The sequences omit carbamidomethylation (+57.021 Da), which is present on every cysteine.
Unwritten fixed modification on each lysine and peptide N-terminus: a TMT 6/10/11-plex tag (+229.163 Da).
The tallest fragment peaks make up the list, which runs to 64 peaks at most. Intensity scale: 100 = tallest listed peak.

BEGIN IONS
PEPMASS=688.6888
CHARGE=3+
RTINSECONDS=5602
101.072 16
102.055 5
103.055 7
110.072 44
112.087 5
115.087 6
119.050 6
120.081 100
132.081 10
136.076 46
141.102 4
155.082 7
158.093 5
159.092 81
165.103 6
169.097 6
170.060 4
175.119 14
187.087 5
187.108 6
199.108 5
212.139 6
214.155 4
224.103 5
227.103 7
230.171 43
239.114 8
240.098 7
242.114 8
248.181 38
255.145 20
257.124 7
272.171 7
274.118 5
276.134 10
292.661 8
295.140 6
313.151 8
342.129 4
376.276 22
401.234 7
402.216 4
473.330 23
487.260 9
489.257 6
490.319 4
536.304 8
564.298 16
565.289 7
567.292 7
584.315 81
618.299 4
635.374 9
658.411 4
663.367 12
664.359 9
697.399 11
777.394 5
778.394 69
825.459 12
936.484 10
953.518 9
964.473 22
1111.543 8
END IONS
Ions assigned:
175.12 y1 +R
272.17 y2 +P
487.26 y5 +GSA
584.32 y6 +P
292.66 y6++
697.40 y7 +I
825.46 y8 +Q
953.52 y9 +Q
401.23 b2 +GN
564.30 b3 +Y
663.37 b4 +V
778.39 b5 +N[Deamidated]
964.47 b6 +W
1111.54 b7 +F
158.09 y1-NH3
255.15 y2-NH3
567.29 y6-NH3
936.48 y9-NH3
536.30 a3
635.37 a4
141.10 internal-AP-CO
155.08 internal-PG
169.10 internal-AP
224.10 internal-PGS-H2O
242.11 internal-PGS
257.12 internal-QQ
276.13 internal-FQ
313.15 internal-PGSA
101.07 immonium Q
112.09 immonium R-NH3
120.08 immonium F
136.08 immonium Y
159.09 immonium W
230.17 tag ion
Proposed peptide: GNYVN[Deamidated]WFQQIPGSAPR (high)
PTMs: deamidation on N5 | Elemental formula: C92[13C]4H139N24[15N]O26 | Mass error: +0.9 ppm | Bonds covered: 12 of 15

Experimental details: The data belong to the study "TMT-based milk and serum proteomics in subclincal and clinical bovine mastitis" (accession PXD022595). Source species: Bos taurus. Peptides were generated by digestion with trypsin. Mass spectrometer: Q Exactive.